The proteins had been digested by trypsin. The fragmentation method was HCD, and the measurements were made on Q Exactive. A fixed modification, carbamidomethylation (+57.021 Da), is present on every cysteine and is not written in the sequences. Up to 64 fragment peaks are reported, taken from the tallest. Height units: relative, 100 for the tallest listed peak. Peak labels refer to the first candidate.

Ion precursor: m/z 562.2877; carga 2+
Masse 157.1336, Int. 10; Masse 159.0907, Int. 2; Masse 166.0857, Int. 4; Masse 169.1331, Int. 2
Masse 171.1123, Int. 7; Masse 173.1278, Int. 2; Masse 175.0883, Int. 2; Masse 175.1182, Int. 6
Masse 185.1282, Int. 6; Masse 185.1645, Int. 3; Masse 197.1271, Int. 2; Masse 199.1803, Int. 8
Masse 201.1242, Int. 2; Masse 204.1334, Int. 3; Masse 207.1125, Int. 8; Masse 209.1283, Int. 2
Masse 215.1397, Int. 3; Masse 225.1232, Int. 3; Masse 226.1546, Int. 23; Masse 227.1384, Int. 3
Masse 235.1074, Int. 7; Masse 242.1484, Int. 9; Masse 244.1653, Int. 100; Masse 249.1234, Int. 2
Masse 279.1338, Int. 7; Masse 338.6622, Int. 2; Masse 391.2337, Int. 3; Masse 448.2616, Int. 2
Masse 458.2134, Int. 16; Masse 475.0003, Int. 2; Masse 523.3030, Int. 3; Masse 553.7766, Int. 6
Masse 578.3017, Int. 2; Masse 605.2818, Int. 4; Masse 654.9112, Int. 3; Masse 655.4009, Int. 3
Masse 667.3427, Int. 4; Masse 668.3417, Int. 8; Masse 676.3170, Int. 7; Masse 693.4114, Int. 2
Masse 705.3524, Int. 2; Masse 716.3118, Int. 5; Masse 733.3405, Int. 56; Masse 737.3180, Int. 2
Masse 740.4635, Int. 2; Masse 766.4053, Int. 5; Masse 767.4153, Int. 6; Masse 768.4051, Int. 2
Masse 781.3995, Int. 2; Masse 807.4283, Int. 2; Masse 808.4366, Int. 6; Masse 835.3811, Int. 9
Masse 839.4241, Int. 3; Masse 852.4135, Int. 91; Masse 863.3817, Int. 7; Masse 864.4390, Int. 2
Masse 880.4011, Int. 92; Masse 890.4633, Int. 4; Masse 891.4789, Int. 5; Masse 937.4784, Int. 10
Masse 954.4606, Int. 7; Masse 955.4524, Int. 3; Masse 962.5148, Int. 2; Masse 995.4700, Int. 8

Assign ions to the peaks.
- 244.1653: y2
- 391.2337: y3
- 458.2134: b3
- 605.2818: b4
- 676.3170: b5
- 338.6622: b5++
- 733.3405: b6
- 880.4011: b7
- 226.1546: y2-H2O
- 227.1384: y2-NH3
- 716.3118: b6-NH3
- 863.3817: b7-NH3
- 852.4135: a7
- 553.7766: precursor-NH3++
- 159.0907: W immonium

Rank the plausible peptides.
1. RWDFAGFPK [high, 99%]

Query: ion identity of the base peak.
At m/z 244.1653: y2, corresponding to the last 2 residues (PK), charge 1+.

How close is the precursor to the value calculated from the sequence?
The theoretical value, m/z 562.2878, yields a relative error of -0.2 ppm.